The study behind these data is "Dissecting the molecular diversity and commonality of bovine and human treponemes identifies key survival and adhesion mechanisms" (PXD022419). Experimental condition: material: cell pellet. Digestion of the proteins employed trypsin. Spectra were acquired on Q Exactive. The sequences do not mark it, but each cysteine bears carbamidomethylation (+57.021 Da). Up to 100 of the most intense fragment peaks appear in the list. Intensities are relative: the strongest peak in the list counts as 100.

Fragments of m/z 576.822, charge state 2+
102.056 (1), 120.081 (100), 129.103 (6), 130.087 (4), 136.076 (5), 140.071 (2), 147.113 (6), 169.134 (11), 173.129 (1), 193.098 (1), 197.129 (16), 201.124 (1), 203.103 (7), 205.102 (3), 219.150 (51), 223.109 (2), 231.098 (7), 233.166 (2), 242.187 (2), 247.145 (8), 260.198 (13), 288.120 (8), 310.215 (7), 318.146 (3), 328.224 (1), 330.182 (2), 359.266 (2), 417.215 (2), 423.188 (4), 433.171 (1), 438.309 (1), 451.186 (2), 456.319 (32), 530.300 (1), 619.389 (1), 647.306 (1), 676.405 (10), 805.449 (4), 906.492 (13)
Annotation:
* 147.113 = y1 +K
* 260.198 = y2 +L
* 359.266 = y3 +V
* 456.319 = y4 +P
* 619.389 = y5 +Y
* 676.405 = y6 +G
* 805.449 = y7 +E
* 906.492 = y8 +T
* 247.145 = b2 +FV
* 129.103 = y1-H2O
* 130.087 = y1-NH3
* 242.187 = y2-H2O
* 438.309 = y4-H2O
* 330.182 = b3-H2O
* 219.150 = a2
* 169.134 = internal-PV-CO
* 173.129 = internal-VT-CO
* 197.129 = internal-PV
* 201.124 = internal-VT
* 203.103 = internal-TE-CO
* 231.098 = internal-TE
* 288.120 = internal-TEG
* 310.215 = internal-PVL
* 318.146 = internal-GYP
* 417.215 = internal-GYPV
* 451.186 = internal-TEGY
* 102.056 = imm E
* 120.081 = imm F
* 136.076 = imm Y
Putative peptide: FVTEGYPVLK, near certain, 99%
Mods: none | Theoretical neutral mass: 1151.6227 Da | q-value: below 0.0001